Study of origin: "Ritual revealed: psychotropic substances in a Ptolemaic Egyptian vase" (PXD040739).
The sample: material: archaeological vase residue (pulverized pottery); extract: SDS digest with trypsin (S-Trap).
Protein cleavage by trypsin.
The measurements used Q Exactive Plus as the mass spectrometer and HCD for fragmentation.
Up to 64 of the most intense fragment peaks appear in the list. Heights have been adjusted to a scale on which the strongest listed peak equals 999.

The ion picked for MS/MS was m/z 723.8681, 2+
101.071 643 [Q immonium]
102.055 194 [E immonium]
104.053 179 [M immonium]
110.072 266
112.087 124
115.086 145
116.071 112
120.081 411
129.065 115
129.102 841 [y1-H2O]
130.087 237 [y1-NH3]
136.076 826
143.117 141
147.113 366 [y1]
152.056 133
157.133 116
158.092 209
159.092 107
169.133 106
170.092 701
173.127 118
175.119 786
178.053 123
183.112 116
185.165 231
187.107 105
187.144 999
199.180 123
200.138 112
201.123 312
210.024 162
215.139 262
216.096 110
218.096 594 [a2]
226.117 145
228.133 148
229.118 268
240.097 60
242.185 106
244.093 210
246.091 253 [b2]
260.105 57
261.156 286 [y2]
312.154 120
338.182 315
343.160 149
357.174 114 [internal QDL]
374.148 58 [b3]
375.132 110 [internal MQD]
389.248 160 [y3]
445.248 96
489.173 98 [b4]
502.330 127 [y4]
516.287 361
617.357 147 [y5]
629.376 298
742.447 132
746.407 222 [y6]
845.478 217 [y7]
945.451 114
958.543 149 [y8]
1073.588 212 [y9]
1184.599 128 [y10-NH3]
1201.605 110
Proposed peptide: NMQDLVEDLKNK
Match confidence: very strong, 99%
Chemical formula: C60H103N17O22S
Theoretical neutral mass: 1445.7184 Da
Intensity explained: 35%
Measured neutral mass: 1445.722 Da
Residues the ladder does not order: N1-M2